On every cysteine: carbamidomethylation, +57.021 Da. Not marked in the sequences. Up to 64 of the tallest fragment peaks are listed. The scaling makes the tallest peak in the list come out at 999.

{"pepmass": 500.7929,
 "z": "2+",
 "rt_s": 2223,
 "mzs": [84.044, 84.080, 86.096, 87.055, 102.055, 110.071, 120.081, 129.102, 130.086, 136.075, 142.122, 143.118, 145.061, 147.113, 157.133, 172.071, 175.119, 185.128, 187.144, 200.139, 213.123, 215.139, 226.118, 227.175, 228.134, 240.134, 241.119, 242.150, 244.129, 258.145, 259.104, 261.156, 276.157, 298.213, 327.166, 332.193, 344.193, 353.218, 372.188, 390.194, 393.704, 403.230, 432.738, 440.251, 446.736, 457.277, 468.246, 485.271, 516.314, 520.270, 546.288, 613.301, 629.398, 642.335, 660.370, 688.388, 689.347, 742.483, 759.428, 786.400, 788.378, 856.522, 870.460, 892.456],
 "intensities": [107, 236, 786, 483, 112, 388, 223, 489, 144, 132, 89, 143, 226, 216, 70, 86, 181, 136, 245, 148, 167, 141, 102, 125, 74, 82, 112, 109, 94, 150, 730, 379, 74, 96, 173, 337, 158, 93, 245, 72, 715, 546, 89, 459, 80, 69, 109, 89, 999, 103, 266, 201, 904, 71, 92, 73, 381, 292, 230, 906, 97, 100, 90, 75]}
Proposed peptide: SGNLLLAANK
Confidence: very strong
Could also be: none
Modifications: none; Elemental formula: C43H77N13O14; Theoretical neutral mass: 999.5713 Da; Mass error: -0.0 ppm; Matched intensity: 55%; Cleavages seen: 9 of 9; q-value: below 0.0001; Precursor neutral mass: 999.571 Da; Order taken from the database: none
Ion assignments:
imm(K-NH3)	84.080
imm(L/I)	86.096
imm(N)	87.055
y1-H2O	129.102
y1-NH3	130.086
b2	145.061
y1	147.113
internal-LA-CO	157.133
internal-GN	172.071
internal-LA	185.128
internal-NL-CO	200.139
internal-LL	227.175
internal-NL	228.134
y2-NH3	244.129
b3	259.104
y2	261.156
internal-LLA	298.213
y3	332.193
a4	344.193
b4	372.188
y4	403.230
y9++	457.277
b5-NH3	468.246
b5	485.271
y5	516.314
y6	629.398
y7	742.483
y8	856.522

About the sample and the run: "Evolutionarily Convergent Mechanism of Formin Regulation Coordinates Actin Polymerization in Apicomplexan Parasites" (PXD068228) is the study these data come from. Sampled organism(s): Toxoplasma gondii ME49. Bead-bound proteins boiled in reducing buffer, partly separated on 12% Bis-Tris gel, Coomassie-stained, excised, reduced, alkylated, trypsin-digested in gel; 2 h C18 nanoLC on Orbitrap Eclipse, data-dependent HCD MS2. Experimental condition: strain: ME49; extract: in-gel tryptic digest. Digestion of the proteins employed trypsin. Mass spectrometer used: Orbitrap Eclipse.